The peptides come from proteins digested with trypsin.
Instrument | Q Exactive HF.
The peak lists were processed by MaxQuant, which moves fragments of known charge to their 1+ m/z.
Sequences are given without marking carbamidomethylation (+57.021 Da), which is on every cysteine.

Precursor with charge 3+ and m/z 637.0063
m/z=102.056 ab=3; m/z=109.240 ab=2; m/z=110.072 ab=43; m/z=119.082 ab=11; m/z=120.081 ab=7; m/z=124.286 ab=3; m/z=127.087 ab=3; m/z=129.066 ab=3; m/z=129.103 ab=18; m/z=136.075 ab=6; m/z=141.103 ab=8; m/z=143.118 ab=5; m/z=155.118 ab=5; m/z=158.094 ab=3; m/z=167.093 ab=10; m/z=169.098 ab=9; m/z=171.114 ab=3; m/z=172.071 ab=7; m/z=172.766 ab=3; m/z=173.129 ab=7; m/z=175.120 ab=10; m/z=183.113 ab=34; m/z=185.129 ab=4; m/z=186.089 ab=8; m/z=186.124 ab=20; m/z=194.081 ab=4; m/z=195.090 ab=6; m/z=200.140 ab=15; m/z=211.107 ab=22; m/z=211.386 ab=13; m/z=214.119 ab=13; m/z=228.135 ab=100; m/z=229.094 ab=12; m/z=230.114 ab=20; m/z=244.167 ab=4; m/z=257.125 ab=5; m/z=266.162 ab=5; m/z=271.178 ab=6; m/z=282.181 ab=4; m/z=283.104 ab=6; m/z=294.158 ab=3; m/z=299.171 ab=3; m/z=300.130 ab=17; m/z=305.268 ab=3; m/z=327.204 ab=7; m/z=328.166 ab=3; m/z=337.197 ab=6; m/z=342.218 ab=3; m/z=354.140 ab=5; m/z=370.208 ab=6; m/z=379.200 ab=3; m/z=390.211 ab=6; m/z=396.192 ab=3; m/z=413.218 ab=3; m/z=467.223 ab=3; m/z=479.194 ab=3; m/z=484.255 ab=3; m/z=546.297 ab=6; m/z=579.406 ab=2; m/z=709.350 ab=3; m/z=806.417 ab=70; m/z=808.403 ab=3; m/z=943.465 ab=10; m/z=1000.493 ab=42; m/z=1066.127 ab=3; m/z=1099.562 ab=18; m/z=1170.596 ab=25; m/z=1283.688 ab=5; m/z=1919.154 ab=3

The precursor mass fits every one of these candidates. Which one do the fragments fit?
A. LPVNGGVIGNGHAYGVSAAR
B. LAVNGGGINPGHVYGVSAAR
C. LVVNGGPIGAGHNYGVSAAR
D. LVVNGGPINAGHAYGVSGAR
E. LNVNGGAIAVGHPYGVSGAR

Answer: E (LNVNGGAIAVGHPYGVSGAR). Matched b and y ions stand at 1 for A, 2 for B, 1 for C, 4 for D and 12 for E.

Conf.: confident, 99%
Explained peaks: 175.120 y(1), 390.211 y(4), 546.297 y(6), 709.350 y(7), 806.417 y(8), 943.465 y(9), 1000.493 y(10), 1099.562 y(11), 1170.596 y(12), 1283.688 y(13), 228.135 b(2), 327.204 b(3), 158.094 y(1)-NH3, 211.107 b(2)-NH3, 200.140 a(2), 129.066 int GA, 143.118 int AV-CO, 171.114 int AV, 172.071 int NG, 185.129 int AI, 186.089 int GGA, 186.124 int NV-CO, 214.119 int NV, 229.094 int NGG, 294.158 int VGH, 299.171 int GGAI, 300.130 int NGGA, 110.072 immonium H, 136.075 immonium Y